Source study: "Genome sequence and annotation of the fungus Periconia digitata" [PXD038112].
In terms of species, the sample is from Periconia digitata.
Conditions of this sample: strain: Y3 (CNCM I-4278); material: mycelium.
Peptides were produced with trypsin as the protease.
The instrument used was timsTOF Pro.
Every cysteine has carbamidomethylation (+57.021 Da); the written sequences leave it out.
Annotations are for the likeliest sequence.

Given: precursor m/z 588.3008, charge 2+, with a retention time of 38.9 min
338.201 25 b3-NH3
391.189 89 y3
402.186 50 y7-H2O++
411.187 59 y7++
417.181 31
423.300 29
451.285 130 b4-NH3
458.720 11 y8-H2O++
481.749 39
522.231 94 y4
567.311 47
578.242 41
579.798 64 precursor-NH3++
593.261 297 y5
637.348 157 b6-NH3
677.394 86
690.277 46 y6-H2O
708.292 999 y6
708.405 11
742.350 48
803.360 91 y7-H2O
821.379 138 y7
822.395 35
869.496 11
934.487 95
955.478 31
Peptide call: QILLDAMDTR [secure, 99%]
Modified residues: none
Chemical formula: C49H86N14O17S
Precursor mass error: -12.4 ppm
Share of listed intensity explained: 82%
Backbone bonds with an ion: 5 of 9
Source protein: Actin cytoskeleton-regulatory complex protein PAN1 (PDIGIT_LOCUS14831, A0A9W4XWY8)
Protein's organism: Periconia digitata
Order not fixed by the main ion series: Q1-L3, D8-R10